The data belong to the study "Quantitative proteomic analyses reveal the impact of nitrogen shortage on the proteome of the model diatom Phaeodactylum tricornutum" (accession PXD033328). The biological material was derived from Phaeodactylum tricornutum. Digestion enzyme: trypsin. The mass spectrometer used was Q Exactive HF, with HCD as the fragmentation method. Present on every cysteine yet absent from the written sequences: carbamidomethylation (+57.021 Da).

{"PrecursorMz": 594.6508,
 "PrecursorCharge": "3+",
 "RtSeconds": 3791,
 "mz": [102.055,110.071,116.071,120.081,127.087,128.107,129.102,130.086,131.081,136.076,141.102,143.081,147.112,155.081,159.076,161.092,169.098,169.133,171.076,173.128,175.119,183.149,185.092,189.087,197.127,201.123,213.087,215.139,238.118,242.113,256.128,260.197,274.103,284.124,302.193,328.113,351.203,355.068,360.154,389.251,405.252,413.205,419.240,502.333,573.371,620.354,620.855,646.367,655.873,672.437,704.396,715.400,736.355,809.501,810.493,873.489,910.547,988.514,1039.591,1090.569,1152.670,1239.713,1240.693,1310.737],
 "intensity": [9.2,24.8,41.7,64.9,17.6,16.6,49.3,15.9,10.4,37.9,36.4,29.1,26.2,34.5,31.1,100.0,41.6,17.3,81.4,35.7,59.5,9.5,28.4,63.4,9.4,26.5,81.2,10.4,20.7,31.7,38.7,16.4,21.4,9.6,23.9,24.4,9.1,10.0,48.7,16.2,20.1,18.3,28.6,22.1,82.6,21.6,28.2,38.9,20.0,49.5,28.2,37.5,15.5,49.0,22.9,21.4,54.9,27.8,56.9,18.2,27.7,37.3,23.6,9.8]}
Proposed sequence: TSADPASLETHVALLTR, confident, 99%
Molecular formula: C76H128N22O27 | Mass error: -0.8 ppm | Explained intensity: 63% | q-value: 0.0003 | From protein: Plastid lipid-associated protein/fibrillin conserved domain-containing protein (PTTT1_LOCUS33885, A0A8J9X5W4) | Residues: 47-63 | Taxon: Phaeodactylum tricornutum | Order taken from the database: T1-S2, A3-D4, L15-T16
Ion assignments: E immonium 102.055, H immonium 110.071, internal SA-CO 131.081, internal PA-CO 141.102, internal SA 159.076, a2 161.092, internal PA 169.098, b2-H2O 171.076, internal SL-CO 173.128, y1 175.119, internal DP-CO 185.092, b2 189.087, internal LT-H2O 197.127, internal SL 201.123, internal DP 213.087, internal LT 215.139, internal PAS-H2O 238.118, b3-H2O 242.113, internal PAS 256.128, internal SAD 274.103, internal ADP 284.124, y3 389.251, y7(2+) 405.252, y4 502.333, y5 573.371, y11(2+) 620.354, y11(2+) 13C 620.855, y12(2+) 655.873, y6 672.437, y13(2+) 704.396, y7 809.501, y8 910.547, y9 1039.591, y10 1152.670, y11 1239.713, y12 1310.737